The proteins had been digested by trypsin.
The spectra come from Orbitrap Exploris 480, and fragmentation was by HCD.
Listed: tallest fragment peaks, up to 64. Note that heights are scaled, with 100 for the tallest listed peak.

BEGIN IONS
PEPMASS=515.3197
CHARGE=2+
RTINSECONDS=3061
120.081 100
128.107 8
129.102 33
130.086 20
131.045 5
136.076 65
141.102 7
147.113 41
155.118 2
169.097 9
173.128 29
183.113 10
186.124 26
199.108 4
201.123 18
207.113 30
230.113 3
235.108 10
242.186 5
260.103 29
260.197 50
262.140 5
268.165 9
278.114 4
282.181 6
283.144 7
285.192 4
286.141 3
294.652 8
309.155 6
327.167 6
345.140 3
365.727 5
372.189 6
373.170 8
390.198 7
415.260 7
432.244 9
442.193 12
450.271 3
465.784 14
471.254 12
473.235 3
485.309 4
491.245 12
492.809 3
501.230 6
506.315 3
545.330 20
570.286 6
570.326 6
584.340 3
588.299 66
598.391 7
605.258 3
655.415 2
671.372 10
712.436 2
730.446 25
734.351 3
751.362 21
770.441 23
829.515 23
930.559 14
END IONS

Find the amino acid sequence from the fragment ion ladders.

Since the precursor at m/z 515.3197 has charge 2+, its neutral mass is 1028.625 Da.

y-ion ladder, read starting at the C-terminus, from H2O plus a proton (19.018):
y1 147.113: +128.095 = K
y2 260.197: +113.084 = L/I
y4 432.244: +172.047 = a gap that may be D + G (this step gives no order)
y5 545.330: +113.086 = L/I
y6 730.446: +185.116 = K(+57.02)
y7 829.515: +99.069 = V
y8 930.559: +101.044 = T
Between the last y ion and the whole peptide (MH+): 99.07 = V

b ions read from the N-terminal end; the starting point is a proton (1.007):
b2 201.123: +200.116 = a gap that may be L/I + S, or T + V (this step gives no order)
b4 485.309: +284.186 = a gap that may be K + R (this step gives no order)
b5 598.391: +113.082 = L/I
b6 655.415: +57.024 = G
b7 770.441: +115.026 = D
Whole peptide (MH+, less water) minus the last b ion: 241.18 = a gap that may be K + L/I (this step gives no order)

VTVK(+57.02)IGDLK, calculated mass 1028.623 Da, is the peptide that was matched. Caveat: nothing in these steps tells L from I.

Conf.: very likely, 90%
Annotated peaks: y2 = 260.197, y1 = 147.113, y1-H2O = 129.102, a2 = 173.128, y6 = 730.446, b7 = 770.441, y7 = 829.515, y5 = 545.330, y1-NH3 = 130.086, b2 = 201.123, y8 = 930.559, y8²⁺ = 465.784, int. K(+57.02)IGD = 471.254, b2-H2O = 183.113, y4 = 432.244, b5 = 598.391, y7²⁺ = 415.260, b3-H2O = 282.181, y6²⁺ = 365.727, y2-H2O = 242.186, b4 = 485.309, precursor-H2O²⁺ = 506.315, int. IGD = 286.141, y6-H2O = 712.436, b6 = 655.415